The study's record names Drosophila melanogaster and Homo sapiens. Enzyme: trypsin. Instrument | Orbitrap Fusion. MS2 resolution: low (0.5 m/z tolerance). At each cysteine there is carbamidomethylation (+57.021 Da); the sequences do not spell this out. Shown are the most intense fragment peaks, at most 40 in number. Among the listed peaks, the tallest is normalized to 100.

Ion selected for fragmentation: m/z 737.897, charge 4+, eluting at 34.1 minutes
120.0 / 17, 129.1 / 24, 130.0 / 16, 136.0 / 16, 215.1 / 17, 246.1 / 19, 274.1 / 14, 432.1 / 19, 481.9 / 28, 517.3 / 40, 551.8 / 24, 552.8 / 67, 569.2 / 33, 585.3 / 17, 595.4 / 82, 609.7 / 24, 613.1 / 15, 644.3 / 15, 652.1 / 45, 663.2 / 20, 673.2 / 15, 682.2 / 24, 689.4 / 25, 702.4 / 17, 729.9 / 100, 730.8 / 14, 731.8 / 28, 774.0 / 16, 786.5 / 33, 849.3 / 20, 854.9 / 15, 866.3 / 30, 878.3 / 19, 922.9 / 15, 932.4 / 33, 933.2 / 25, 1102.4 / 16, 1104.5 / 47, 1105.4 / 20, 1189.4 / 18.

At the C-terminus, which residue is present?
R, arginine.

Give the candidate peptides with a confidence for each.
KPLHEDEIAAICLGVLSGLSYLHSLGR (prob. 99%)

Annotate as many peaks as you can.
* 729.9 = y14++
* 595.4 = y11++
* 552.8 = b10++
* 1104.5 = b10
* 652.1 = y12++
* 517.3 = b9++
* 569.2 = y5
* 932.4 = y8
* 786.5 = y15++
* 866.3 = y16++
* 481.9 = b8++
* 933.2 = y8 M+1
* 689.4 = b12++
* 609.7 = b11++ or y17-H2O+++
* 551.8 = y10++
* 682.2 = y6
* 1105.4 = b10 M+1
* 663.2 = y19+++
* 849.3 = b7
* 432.1 = y4
* 1189.4 = y11
* 215.1 = y2-NH3
* 1102.4 = y10
* 136.0 = Imm-Y
* 673.2 = b19+++
* 922.9 = y17++

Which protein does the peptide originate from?
Serine/threonine-protein kinase Tao (Tao, Q0KHQ5, Drosophila melanogaster), residues 120 to 146 (other genes whose proteins hold it: 1).

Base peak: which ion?
Ion: y14++. m/z: 729.9. Corresponds to the last 14 residues (GVLSGLSYLHSLGR), charge 2+.

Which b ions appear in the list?
b7, b8, b9, b10, b12 and b19.